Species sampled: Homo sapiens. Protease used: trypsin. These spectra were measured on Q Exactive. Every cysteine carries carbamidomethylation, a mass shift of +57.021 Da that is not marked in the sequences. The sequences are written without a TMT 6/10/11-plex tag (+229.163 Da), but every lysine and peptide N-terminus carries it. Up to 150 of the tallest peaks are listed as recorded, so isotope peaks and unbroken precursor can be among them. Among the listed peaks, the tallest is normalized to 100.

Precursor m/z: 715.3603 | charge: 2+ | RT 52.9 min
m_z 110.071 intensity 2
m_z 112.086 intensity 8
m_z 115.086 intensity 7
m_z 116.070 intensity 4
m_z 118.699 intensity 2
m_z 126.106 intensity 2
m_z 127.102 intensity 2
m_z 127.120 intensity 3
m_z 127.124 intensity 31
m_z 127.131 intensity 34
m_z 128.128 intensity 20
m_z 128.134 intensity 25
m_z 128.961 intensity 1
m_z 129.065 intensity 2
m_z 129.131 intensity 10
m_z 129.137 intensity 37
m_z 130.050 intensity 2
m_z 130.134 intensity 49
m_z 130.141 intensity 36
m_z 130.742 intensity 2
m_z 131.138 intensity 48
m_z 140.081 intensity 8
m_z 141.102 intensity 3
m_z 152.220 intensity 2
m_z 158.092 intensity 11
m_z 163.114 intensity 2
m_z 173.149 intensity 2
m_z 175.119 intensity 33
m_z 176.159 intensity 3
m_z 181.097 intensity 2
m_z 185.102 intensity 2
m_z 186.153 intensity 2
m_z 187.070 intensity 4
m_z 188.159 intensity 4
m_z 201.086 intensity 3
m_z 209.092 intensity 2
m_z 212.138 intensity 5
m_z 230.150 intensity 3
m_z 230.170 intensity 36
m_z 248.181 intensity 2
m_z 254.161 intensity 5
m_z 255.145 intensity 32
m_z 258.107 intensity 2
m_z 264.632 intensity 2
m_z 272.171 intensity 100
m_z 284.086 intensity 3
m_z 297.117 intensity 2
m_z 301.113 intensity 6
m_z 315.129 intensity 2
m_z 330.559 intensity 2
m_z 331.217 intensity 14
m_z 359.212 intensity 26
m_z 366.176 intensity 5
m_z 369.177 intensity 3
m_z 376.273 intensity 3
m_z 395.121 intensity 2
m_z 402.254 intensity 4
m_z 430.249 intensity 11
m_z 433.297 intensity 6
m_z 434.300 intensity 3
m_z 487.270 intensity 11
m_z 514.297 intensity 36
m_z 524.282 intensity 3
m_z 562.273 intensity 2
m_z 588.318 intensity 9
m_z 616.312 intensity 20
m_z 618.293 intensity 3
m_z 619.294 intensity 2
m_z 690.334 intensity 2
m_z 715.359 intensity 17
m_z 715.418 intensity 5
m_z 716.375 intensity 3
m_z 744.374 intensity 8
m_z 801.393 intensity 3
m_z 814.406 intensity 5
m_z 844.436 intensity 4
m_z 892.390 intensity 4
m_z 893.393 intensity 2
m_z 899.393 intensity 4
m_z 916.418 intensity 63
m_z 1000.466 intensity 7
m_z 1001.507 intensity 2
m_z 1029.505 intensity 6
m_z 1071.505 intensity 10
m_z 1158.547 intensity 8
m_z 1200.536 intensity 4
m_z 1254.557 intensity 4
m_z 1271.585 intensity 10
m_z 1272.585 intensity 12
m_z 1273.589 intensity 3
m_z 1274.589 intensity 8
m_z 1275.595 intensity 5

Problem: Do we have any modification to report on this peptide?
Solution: No reportable modification.

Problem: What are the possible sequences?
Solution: EAGEQGDIEPR
How sure: very strong

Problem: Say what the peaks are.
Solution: 175.119: y1 +R; 272.171: y2 +P; 514.297: y4 +IE; 814.406: y7 +QGD; 1000.466: y9 +GE; 1071.505: y10 +A; 359.212: b1 +E; 430.249: b2 +A; 487.270: b3 +G; 616.312: b4 +E; 744.374: b5 +Q; 801.393: b6 +G; 916.418: b7 +D; 1029.505: b8 +I; 1158.547: b9 +E; 158.092: y1-NH3; 254.161: y2-H2O; 255.145: y2-NH3; 899.393: b7-NH3; 331.217: a1; 402.254: a2; 588.318: a4; 716.375: a5; 1001.507: a8; 715.359: prec(2+); 129.065: int. AG; 187.070: int. GE; 258.107: int. EQ; 297.117: int. GEQ-H2O; 301.113: int. QGD; 315.129: int. GEQ; 112.086: immonium R-NH3; 230.170: tag ion; 127.120: tag reporter; 127.124: tag reporter; 127.131: tag reporter; 128.128: tag reporter; 128.134: tag reporter; 129.131: tag reporter; 129.137: tag reporter; 130.134: tag reporter; 130.141: tag reporter; 131.138: tag reporter

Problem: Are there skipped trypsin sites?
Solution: Missed sites: 0.

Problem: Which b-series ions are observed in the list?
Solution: b1, b2, b3, b4, b5, b6, b7, b8 and b9.